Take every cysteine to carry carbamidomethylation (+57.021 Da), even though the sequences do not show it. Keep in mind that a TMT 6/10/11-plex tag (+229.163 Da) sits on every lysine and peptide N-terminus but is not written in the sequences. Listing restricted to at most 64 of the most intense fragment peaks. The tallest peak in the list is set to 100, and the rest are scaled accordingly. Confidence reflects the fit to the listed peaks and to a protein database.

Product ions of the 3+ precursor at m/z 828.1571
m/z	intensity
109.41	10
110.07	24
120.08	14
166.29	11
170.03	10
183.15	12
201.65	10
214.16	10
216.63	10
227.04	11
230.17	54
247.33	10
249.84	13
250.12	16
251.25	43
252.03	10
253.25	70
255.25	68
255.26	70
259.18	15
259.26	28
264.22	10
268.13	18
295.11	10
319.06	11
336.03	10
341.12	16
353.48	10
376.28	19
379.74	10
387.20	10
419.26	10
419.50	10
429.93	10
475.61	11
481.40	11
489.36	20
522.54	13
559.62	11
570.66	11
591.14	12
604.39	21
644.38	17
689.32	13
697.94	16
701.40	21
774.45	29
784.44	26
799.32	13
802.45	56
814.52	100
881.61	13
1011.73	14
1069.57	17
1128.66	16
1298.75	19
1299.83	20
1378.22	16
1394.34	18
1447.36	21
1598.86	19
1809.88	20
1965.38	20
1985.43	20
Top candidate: DISVGTPSTVQLQIPLDLK (90%)
Molecular formula: C106[13C]8H194N24[15N]2O34
Precursor error: +1.4 ppm
Intensity explained: 27%
Bonds covered: 7 of 18
Taxon: Mytilus galloprovincialis
Order taken from the database: D1-V4, P7-I14, P15-L16
Interpreted peaks: 376.28 (y1); 489.36 (y2); 604.39 (y3); 814.52 (y5); 644.38 (b4); 701.40 (b5); 802.45 (b6); 784.44 (b6-H2O); 1069.57 (b9-H2O); 230.17 (intact tag)

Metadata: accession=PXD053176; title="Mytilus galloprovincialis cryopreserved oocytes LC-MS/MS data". The sample material stems from Mytilus galloprovincialis. Sample details: material: oocytes; multiplexed conditions: seawater control, DMSO 1.5 M, ethylene glycol 1.5 M, each cryoprotectant with flash freezing or monitored slow freezing; fraction: 6. The peptides result from digestion with trypsin. The spectra were recorded on LTQ Orbitrap Elite.